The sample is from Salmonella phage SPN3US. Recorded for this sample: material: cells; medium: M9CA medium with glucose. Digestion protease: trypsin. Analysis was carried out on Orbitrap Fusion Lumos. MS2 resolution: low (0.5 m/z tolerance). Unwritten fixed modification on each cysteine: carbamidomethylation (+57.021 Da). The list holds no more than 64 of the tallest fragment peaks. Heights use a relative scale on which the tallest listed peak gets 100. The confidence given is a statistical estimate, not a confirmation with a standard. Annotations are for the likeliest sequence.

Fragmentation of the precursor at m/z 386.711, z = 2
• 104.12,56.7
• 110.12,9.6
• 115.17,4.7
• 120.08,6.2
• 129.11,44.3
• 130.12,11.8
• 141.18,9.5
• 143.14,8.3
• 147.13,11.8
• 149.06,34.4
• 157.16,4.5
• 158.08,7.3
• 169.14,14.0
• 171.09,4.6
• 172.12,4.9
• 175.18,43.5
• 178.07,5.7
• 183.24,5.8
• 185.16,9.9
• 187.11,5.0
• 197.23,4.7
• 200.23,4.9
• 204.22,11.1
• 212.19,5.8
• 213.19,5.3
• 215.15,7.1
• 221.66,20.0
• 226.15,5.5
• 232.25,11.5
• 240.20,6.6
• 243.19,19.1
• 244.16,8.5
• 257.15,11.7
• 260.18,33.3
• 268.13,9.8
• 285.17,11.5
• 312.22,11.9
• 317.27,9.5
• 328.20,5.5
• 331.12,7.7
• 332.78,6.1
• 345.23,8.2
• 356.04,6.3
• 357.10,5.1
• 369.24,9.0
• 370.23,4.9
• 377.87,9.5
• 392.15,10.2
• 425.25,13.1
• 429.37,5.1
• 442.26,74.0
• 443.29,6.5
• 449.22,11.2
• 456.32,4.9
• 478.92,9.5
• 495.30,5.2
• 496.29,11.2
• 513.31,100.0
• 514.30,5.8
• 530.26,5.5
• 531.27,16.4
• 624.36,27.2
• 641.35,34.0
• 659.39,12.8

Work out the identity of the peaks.
* 157.16 = y1-H2O
* 158.08 = y1-NH3
* 175.18 = y1
* 221.66 = y4^2
* 257.15 = y2-NH3 or y5^2
* 260.18 = b2
* 328.20 = y3-NH3
* 331.12 = b3
* 345.23 = y3
* 377.87 = precursor-H2O^2
* 425.25 = y4-NH3
* 442.26 = y4
* 443.29 = y4 iso1
* 495.30 = y5-H2O
* 496.29 = y5-NH3
* 513.31 = y5
* 514.30 = y5 iso1
* 624.36 = y6-NH3
* 641.35 = y6

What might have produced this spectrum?
MQAPAVR 99%

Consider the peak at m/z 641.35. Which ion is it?
Peak m/z 641.35 -> y6: the last 6 residues (QAPAVR), charge 1+.